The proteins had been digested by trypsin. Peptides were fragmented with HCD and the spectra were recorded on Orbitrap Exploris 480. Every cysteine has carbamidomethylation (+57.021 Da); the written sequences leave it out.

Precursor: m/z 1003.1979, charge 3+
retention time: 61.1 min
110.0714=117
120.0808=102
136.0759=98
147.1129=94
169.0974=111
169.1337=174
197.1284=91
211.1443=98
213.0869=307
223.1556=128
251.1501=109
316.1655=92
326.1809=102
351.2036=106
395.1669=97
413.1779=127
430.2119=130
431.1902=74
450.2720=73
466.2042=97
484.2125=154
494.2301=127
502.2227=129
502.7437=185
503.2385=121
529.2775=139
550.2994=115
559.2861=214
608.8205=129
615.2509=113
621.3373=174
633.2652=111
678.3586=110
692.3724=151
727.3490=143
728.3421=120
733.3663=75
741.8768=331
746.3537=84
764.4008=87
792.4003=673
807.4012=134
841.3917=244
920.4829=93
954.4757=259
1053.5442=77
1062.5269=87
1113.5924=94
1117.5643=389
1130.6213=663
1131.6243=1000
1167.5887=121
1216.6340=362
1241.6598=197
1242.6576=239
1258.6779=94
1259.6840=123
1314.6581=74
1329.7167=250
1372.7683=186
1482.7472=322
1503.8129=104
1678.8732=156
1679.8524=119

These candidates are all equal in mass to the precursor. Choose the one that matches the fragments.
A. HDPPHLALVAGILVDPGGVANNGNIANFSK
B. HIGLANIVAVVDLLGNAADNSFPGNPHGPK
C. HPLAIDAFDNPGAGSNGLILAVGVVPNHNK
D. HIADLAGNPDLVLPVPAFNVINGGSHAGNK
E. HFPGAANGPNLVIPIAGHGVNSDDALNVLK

D (HIADLAGNPDLVLPVPAFNVINGGSHAGNK).

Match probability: 0.99
Interpreted peaks:
- imm H, 110.0714
- imm F, 120.0808
- y_1, 147.1129
- internal-PA, 169.0974
- internal-PV-CO, 169.1337
- internal-PV, 197.1284
- internal-LP, 211.1443
- internal-PD, 213.0869
- a_2, 223.1556
- b_2, 251.1501
- internal-PAF, 316.1655
- internal-PAFN, 430.2119
- b_10-NH3++, 494.2301
- b_10++, 502.7437
- internal-PAFNV, 529.2775
- b_5, 550.2994
- b_11++, 559.2861
- b_12++, 608.8205
- b_6, 621.3373
- b_7, 678.3586
- y_8, 727.3490
- y_15-NH3++, 733.3663
- y_15++, 741.8768
- a_8, 764.4008
- b_8, 792.4003
- y_9, 841.3917
- y_10, 954.4757
- y_11, 1053.5442
- b_11, 1117.5643
- y_12, 1167.5887
- b_12, 1216.6340
- b_25++, 1241.6598
- y_13, 1314.6581
- b_13, 1329.7167
- y_15, 1482.7472
- y_17, 1678.8732